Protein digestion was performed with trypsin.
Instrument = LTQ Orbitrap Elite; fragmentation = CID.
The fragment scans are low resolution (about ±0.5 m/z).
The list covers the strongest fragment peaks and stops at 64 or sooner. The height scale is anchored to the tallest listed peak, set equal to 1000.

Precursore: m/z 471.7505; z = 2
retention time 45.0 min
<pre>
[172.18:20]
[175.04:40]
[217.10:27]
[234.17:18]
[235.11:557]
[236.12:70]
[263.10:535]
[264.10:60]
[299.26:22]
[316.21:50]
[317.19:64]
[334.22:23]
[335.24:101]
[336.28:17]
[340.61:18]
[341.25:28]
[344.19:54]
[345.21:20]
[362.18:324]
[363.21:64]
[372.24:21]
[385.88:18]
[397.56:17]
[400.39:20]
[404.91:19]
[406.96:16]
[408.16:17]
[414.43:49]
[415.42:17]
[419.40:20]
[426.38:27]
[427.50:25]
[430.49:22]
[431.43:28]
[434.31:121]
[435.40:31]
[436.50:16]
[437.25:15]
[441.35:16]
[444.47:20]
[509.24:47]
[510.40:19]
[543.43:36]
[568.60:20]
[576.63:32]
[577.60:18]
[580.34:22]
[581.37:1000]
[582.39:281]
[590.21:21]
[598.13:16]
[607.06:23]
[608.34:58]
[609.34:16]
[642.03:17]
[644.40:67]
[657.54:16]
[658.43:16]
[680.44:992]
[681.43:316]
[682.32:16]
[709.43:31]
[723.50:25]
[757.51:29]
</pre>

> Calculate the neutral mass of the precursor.
Multiplying (m/z − 1.00728) by 2 gives a neutral mass of 941.486 Da.

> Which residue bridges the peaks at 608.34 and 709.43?
A difference of 101.09 is observed; it matches threonine (T), residue mass 101.05.

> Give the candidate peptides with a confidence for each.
{"DFVFVTSK": "99%"}

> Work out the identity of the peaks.
235.11 = a2 | 263.10 = b2 | 317.19 = y3-H2O | 334.22 = a3 | 335.24 = y3 | 344.19 = b3-H2O | 362.18 = b3 | 363.21 = b3 isotope | 434.31 = y4 | 435.40 = y4 isotope | 509.24 = b4 | 510.40 = b4 isotope | 580.34 = a5 | 581.37 = y5 | 582.39 = y5 isotope | 608.34 = b5 | 609.34 = b5 isotope | 680.44 = y6 | 681.43 = y6 isotope | 709.43 = b6

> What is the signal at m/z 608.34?
At m/z 608.34 the ion is b5, which denotes the first 5 residues (DFVFV), charge 1+.

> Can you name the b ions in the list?
b2, b3, b4, b5 and b6.

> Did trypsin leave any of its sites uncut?
No missed cleavages.